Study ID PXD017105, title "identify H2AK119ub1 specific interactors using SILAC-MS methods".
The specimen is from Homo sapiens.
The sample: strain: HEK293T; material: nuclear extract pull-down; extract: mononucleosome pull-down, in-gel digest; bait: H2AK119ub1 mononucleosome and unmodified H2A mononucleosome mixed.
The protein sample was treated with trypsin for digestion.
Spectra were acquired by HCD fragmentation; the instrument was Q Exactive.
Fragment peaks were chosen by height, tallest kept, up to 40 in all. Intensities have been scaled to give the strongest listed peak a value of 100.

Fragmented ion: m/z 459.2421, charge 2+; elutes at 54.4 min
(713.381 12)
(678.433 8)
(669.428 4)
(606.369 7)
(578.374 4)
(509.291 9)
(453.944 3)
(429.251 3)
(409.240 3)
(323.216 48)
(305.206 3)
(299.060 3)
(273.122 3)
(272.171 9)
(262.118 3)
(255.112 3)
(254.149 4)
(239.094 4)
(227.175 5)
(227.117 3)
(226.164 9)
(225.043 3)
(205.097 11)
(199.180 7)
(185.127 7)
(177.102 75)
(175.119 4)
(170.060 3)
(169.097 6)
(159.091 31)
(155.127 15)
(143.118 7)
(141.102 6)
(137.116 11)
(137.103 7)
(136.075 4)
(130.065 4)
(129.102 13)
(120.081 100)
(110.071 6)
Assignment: GFGFWPAK[Label:13C(6)15N(2)]
Confidence: 99%
Mods: a heavy SILAC label on K8
Elemental formula: C41[13C]6H60N8[15N]2O9
Bond coverage: 6 of 7
Source protein: Zinc finger MYND domain-containing protein 11 (ZMYND11, Q15326)
Residues: 290-297
Neutral mass: 916.470 Da
Order not shown by the fragments: G1-F2
Peak annotations: imm. F = 120.081, a2 = 177.102, y3 = 323.216, imm. W = 159.091, y1 = 155.127, y6 = 713.381, b2 = 205.097, y1-H2O = 137.116, y2 = 226.164, y4 = 509.291, internal PA = 169.097, internal PA-CO = 141.102, b3 = 262.118, y3-H2O = 305.206